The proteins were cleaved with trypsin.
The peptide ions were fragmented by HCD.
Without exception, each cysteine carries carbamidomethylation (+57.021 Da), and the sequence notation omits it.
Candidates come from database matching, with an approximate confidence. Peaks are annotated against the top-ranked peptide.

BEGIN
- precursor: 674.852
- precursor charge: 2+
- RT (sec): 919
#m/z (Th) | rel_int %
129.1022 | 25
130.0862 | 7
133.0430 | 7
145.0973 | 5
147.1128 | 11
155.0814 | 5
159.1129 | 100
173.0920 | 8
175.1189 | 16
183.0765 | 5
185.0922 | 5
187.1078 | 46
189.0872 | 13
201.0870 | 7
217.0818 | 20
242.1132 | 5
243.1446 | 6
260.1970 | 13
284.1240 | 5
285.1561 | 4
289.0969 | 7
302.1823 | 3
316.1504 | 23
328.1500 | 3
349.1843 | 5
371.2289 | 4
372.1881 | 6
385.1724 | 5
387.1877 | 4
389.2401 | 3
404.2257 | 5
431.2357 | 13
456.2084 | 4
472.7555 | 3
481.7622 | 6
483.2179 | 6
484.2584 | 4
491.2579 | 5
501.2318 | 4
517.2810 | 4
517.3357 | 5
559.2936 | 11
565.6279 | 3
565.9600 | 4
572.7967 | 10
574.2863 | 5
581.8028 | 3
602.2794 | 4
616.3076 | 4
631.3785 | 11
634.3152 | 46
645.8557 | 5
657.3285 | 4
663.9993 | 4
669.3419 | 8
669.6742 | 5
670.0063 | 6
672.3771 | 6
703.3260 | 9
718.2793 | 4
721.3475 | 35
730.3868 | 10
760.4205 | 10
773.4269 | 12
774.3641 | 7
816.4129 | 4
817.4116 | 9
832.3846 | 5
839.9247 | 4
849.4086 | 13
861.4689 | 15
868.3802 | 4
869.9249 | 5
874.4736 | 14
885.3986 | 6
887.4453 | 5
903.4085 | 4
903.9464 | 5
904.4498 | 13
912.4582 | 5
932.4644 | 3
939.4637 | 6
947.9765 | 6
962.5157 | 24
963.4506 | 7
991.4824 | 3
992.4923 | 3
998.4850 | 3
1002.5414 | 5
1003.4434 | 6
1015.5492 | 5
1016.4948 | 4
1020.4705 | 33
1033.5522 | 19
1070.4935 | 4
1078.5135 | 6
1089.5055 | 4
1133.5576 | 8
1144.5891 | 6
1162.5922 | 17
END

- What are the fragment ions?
  159.1129 a2, 187.1078 b2, 129.1022 y1-H2O, 962.5157 y8, 316.1504 b3, 1033.5522 y9, 1162.5922 y10, 861.4689 y7, 260.1970 y2, 431.2357 y7^2, 147.1128 y1, 631.3785 y5, 572.7967 y10-H2O^2, 760.4205 y6, 130.0862 y1-NH3, 1144.5891 y10-H2O, 372.1881 internal-ENK, 481.7622 y8^2, 1015.5492 y9-H2O, 517.3357 y4, 371.2289 y3-H2O, 517.2810 y9^2, 387.1877 b4, 501.2318 internal-ENKE, 1089.5055 b10, 389.2401 y3, 581.8028 y10^2, 472.7555 y8-H2O^2

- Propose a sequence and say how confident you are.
  1) SVQ[Deamidated]ATTENKELK (very high, 99%)

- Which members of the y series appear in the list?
  y1, y2, y3, y4, y5, y6, y7, y8, y9 and y10.

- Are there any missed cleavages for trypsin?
  Total missed: 1 (after K9).

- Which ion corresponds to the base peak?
  At m/z 159.1129 the ion is a2, which denotes the first 2 residues (SV), charge 1+, minus CO.

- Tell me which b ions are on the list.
  b2, b3, b4 and b10.